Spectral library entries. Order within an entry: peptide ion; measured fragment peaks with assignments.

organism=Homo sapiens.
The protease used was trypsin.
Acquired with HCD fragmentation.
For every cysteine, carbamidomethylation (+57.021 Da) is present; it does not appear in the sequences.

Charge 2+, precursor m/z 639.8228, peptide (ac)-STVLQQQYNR
100.112 = 89; 101.071 = 108 <Q immonium>; 102.055 = 90 <a1+>; 110.071 = 176; 120.081 = 99;
129.102 = 155; 130.061 = 695; 130.086 = 99; 133.127 = 126; 136.075 = 463 <Y immonium>;
137.116 = 91; 151.137 = 91; 157.133 = 280; 173.128 = 196; 175.118 = 222 <y1+>;
185.091 = 300; 185.128 = 168; 185.164 = 139 <int(VL-CO)>; 187.143 = 122; 195.076 = 452;
210.024 = 161; 213.086 = 401 <b2-H2O+>; 213.158 = 163 <int(VL)>; 231.097 = 118 <b2+>; 237.122 = 103;
242.149 = 123 <int(LQ)>; 266.149 = 139; 284.159 = 129; 289.161 = 147 <y2+>; 294.144 = 684;
295.141 = 168; 305.036 = 92; 312.154 = 411 <b3-H2O+>; 314.199 = 93; 327.200 = 230;
330.165 = 108 <b3+>; 409.695 = 147; 425.237 = 171 <b4-H2O+>; 428.241 = 140; 452.225 = 227 <y3+>;
473.249 = 133; 520.250 = 203; 525.200 = 123; 525.703 = 160; 580.282 = 296 <y4+>;
589.251 = 224; 589.749 = 288; 598.800 = 105; 619.319 = 152; 630.813 = 100 <prec-H2O++>;
655.375 = 136; 656.405 = 200; 691.318 = 158 <y5-NH3+>; 708.339 = 790 <y5+>; 750.362 = 108;
818.381 = 94; 819.368 = 306 <y6-NH3+>; 836.397 = 999 <y6+>; 865.463 = 209; 932.440 = 122;
949.482 = 846 <y7+>; 1031.510 = 97; 1048.544 = 383 <y8+>; 1149.598 = 461 <y9+>
Match confidence: 99%

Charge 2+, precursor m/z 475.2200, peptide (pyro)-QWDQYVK
120.081 = 68; 129.103 = 224 <y1-H2O+>; 130.066 = 481; 130.087 = 435 <y1-NH3+>; 132.081 = 209;
133.061 = 129; 136.076 = 81 <Y immonium>; 139.051 = 32; 147.113 = 739 <y1+>; 153.066 = 68;
159.092 = 68 <W immonium>; 170.061 = 45; 187.087 = 219; 199.181 = 271; 225.102 = 65;
226.083 = 44; 227.176 = 52; 228.171 = 49 <y2-H2O+>; 233.165 = 36; 235.144 = 108 <int(YV-CO)>;
244.093 = 489 <int(DQ)>; 246.182 = 342 <y2+>; 253.097 = 65; 263.140 = 378 <int(YV)>; 270.124 = 999 <a2+>;
274.119 = 30; 280.109 = 290 <b2-H2O+>; 284.161 = 65; 292.130 = 34 <int(QY)>; 296.089 = 49;
298.119 = 495 <b2+>; 302.170 = 58; 310.177 = 96; 362.136 = 119; 390.130 = 74;
391.198 = 41 <int(QYV)>; 407.157 = 210 <int(DQY)>; 409.246 = 439 <y3+>; 411.196 = 34 <y6-NH3++>; 413.147 = 342 <b3+>;
415.256 = 46; 423.260 = 31; 430.173 = 226 <int(WDQ)>; 493.841 = 39; 506.227 = 38 <int(DQYV)>;
513.211 = 49 <a4+>; 519.296 = 96 <y4-H2O+>; 520.278 = 418 <y4-NH3+>; 523.196 = 33 <b4-H2O+>; 537.304 = 200 <y4+>;
541.205 = 212 <b4+>; 573.310 = 28; 574.327 = 26; 617.291 = 31; 634.323 = 36 <y5-H2O+>;
635.306 = 210 <y5-NH3+>; 641.241 = 43; 652.332 = 626 <y5+>; 659.246 = 34; 687.418 = 38;
692.370 = 29; 704.269 = 115 <b5+>; 724.426 = 289; 837.511 = 45
Match confidence: 90%

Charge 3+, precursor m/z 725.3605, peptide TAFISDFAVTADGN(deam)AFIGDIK
101.071 = 115; 120.081 = 999 <F immonium>; 129.102 = 94 <y1-H2O+>; 130.086 = 68 <y1-NH3+>; 141.066 = 56;
145.097 = 851 <a2+>; 147.113 = 176 <y1+>; 159.076 = 98 <int(AD-CO)>; 173.092 = 780 <b2+>; 173.129 = 86 <int(IS-CO)>;
183.113 = 102 <int(IS-H2O)>; 187.071 = 71 <int(AD)>; 193.320 = 91; 193.330 = 57; 201.123 = 124 <int(IS)>;
219.113 = 119 <int(AF)>; 233.165 = 239 <int(FI-CO)>; 244.093 = 70 <int(ADG)>; 254.150 = 86; 260.197 = 321 <y2+>;
261.159 = 103 <int(FI)>; 263.138 = 51; 275.138 = 101; 286.140 = 74 <int(IGD)>; 288.119 = 185 <int(TAD)>;
320.160 = 486 <b3+>; 332.198 = 50 <int(AFI)>; 334.138 = 104 <int(DFA)>; 350.134 = 122 <int(SDF)>; 359.119 = 62 <int(ADGN(deam))>;
403.161 = 54; 405.249 = 57; 421.172 = 202 <int(SDFA)>; 432.245 = 470 <y4+>; 433.208 = 113 <int(DFAV)>;
463.219 = 78 <int(FISD)>; 504.208 = 72; 534.258 = 64; 545.329 = 303 <y5+>; 575.247 = 81;
603.276 = 50; 617.294 = 52 <b6-H2O+>; 619.268 = 87; 621.289 = 62; 635.303 = 113 <b6+>;
676.296 = 55; 681.326 = 61; 692.397 = 480 <y6+>; 722.317 = 56; 740.323 = 102;
763.434 = 302 <y7+>; 764.362 = 100 <b7-H2O+>; 782.371 = 108 <b7+>; 835.399 = 149 <b8-H2O+>; 853.406 = 167 <b8+>;
863.429 = 50; 878.461 = 208 <y8+>; 934.473 = 64 <b9-H2O+>; 935.482 = 500 <y9+>; 1032.502 = 59 <y10-H2O+>;
1050.510 = 577 <y10+>; 1121.545 = 300 <y11+>; 1222.598 = 254 <y12+>; 1321.658 = 47 <y13+>
Match confidence: 99%

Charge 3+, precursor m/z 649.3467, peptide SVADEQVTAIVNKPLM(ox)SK
114.092 = 70; 120.081 = 54; 129.102 = 64 <y1-H2O+>; 130.086 = 20 <y1-NH3+>; 136.076 = 14;
147.113 = 41 <y1+>; 159.113 = 999 <a2+>; 183.113 = 32 <int(VT-H2O)>; 187.071 = 20 <int(AD)>; 187.091 = 15;
187.108 = 408 <b2+>; 201.123 = 16 <int(VT)>; 203.102 = 12; 211.107 = 12; 213.124 = 11;
231.097 = 37; 234.144 = 58 <y2+>; 240.098 = 36 <int(EQ-H2O)>; 245.076 = 12 <int(DE)>; 249.123 = 53;
258.109 = 12 <int(EQ)>; 258.145 = 51 <b3+>; 277.118 = 55; 294.952 = 37; 310.177 = 13;
316.115 = 12 <int(ADE)>; 339.166 = 12; 372.495 = 11; 373.133 = 15 <int(DEQ)>; 373.175 = 12 <b4+>;
377.195 = 17; 444.173 = 20 <int(ADEQ)>; 462.255 = 16; 483.649 = 14; 498.221 = 11;
527.322 = 14 <y5-CH4SO+>; 543.243 = 47; 591.318 = 94 <y5+>; 609.351 = 13 <y11++>; 626.283 = 13;
644.297 = 12; 658.888 = 40 <y12++>; 697.319 = 14; 715.323 = 16; 719.417 = 15 <y6+>;
722.914 = 15 <y13++>; 768.427 = 17; 769.440 = 19; 779.432 = 11; 787.435 = 56 <y14++>;
788.451 = 12; 833.456 = 60 <y7+>; 835.327 = 18; 844.950 = 79 <y15++>; 848.484 = 63;
848.972 = 52; 880.467 = 323 <y16++>; 882.456 = 16; 932.526 = 86 <y8+>; 1045.610 = 42 <y9+>;
1046.599 = 19; 1116.653 = 34 <y10+>; 1217.698 = 56 <y11+>; 1973.051 = 12
Match confidence: 99%